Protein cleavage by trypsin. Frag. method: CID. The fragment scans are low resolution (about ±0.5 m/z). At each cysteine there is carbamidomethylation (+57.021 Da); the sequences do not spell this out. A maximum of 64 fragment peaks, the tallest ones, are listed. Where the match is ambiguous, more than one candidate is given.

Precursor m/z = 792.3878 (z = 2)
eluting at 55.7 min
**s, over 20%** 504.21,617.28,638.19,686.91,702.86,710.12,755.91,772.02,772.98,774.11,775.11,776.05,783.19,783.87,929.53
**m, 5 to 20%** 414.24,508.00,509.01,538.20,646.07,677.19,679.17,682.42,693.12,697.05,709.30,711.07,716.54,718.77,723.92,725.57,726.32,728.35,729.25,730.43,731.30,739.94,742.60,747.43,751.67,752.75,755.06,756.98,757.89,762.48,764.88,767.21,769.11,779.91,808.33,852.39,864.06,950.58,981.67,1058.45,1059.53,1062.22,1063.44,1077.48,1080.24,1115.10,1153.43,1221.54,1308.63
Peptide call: QYAYEAQLLEAER (firm)
Mods: none | Molecular formula: C70H106N18O24 | Precursor error: -1.1 ppm | Bonds covered: 8 of 12 | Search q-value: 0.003 | Precursor neutral mass: 1582.761 Da | Stretches of unproven order: Y2-A3, E10-R13
Interpreted peaks:
504.21	y4
617.28	y5
730.43	y6
929.53	y8
1058.45	y9
1221.54	y10
728.35	y12 2+
726.32	b6
638.19	b5-NH3
709.30	b6-NH3
783.19	p-H2O 2+
1059.53	y9 iso1